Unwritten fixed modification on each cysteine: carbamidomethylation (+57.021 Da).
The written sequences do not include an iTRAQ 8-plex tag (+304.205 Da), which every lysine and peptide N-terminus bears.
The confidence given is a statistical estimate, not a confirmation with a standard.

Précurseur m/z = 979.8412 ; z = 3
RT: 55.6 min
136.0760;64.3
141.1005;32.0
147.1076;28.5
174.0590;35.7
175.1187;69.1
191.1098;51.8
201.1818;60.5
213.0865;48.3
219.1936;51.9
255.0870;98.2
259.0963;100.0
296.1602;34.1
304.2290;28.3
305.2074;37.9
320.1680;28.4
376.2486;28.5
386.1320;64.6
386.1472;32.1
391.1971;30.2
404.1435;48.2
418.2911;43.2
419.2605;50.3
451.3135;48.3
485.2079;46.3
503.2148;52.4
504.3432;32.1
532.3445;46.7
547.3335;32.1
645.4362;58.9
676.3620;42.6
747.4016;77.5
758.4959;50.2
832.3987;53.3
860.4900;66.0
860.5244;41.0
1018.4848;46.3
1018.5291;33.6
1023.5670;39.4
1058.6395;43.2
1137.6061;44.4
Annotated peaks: y1 +R (175.1187) | y3 +TD (391.1971) | y7 (832.3987) | y8 +W (1018.4848) | b1 +L (418.2911) | b2 +E (547.3335) | b4 +EA (747.4016) | b5 +L (860.4900) | b6 +Y (1023.5670) | b7 +N (1137.6061) | immonium Y (136.0760)
Best match: LEEALYNIQFEQHWLEAQTDR, highly likely, 90%
Molecular formula: C125[13C]7H197N34[15N]O41 | Calculated monoisotopic mass: 2936.4611 Da | Precursor mass error: +13.8 ppm | Intensity explained: 29% | Cleavages seen: 10 of 20

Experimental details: Sample: Arachis hypogaea. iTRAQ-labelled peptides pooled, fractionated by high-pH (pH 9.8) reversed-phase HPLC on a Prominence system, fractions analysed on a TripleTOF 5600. Sample conditions: run type: fraction series; material: shell; extract: high-pH reversed-phase peptide fraction; itraq channels: mixed treatment conditions. Proteins were cut into peptides with trypsin. Data acquired on TripleTOF 5600.